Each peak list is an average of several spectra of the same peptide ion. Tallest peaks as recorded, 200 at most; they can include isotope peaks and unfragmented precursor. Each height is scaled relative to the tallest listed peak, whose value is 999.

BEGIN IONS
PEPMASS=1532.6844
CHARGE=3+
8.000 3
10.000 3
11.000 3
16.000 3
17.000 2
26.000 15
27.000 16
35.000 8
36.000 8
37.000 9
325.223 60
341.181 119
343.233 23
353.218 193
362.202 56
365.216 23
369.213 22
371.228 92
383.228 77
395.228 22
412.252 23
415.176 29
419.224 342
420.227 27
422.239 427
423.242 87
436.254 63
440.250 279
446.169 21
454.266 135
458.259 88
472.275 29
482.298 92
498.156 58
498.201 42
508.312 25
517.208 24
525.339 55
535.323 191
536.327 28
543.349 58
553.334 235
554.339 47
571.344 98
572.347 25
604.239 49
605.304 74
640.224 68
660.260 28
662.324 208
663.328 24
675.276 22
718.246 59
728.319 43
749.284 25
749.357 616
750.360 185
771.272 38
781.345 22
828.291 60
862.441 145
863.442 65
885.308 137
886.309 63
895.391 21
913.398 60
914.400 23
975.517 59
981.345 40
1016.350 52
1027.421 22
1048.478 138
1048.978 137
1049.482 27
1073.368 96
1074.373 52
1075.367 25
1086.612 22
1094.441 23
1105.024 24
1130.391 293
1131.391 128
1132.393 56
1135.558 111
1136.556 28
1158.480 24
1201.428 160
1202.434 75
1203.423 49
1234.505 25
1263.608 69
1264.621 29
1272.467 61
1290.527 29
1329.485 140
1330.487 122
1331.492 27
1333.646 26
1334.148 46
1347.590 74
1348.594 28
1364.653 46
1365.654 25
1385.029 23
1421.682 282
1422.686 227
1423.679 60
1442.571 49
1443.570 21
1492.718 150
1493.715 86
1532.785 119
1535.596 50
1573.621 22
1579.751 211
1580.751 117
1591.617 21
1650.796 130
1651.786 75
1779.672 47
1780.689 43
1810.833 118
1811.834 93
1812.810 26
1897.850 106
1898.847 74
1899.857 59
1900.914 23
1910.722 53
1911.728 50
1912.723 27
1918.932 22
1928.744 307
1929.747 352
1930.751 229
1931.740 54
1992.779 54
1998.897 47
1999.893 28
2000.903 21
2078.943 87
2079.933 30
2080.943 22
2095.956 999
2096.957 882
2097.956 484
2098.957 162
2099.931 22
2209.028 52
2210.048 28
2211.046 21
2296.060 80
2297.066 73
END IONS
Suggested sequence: SALQYAASVAGLMITTEC[+57.0215]M[+15.9949]VTDLPKNDAADLGAAGGMGGMGGMGGMM [55%] / SALQYAASVAGLM[+15.9949]ITTEC[+57.0215]MVTDLPKNDAADLGAAGGMGGMGGMGGMM [30%]
The doubt is over which residue is modified.
Species: Escherichia coli
Annotation, taking the likeliest candidate: 1929.747 y22+ M+1, 1928.744 y22+, 1130.391 y13+, 1930.751 y22+ M+2, 1201.428 y14+, 1329.485 y16+, 885.308 y10+, 454.266 DLPK internal, 1131.391 y13+ M+1, 1330.487 y16+ M+1, 1073.368 y12+, 1202.434 y14+ M+1, 640.224 y7+, 886.309 y10+ M+1, 1272.467 y15+, 828.291 y9+, 1132.393 y13+ M+2, 1931.740 y22+ M+3, 1910.722 y22-H2O+, 1016.350 y11+, 1074.373 y12+ M+1, 1911.728 y22-H2O+ M+1, 1442.571 y17+, 1203.423 y14+ M+2, 1998.897 b41-NH3++, 771.272 y8+, 1331.492 y16+ M+2, 1912.723 y22-H2O+ M+2, 1075.367 y12+ M+2, 1443.570 y17+ M+1

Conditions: Taxonomy: Escherichia coli. The spectra were recorded with HCD fragmentation.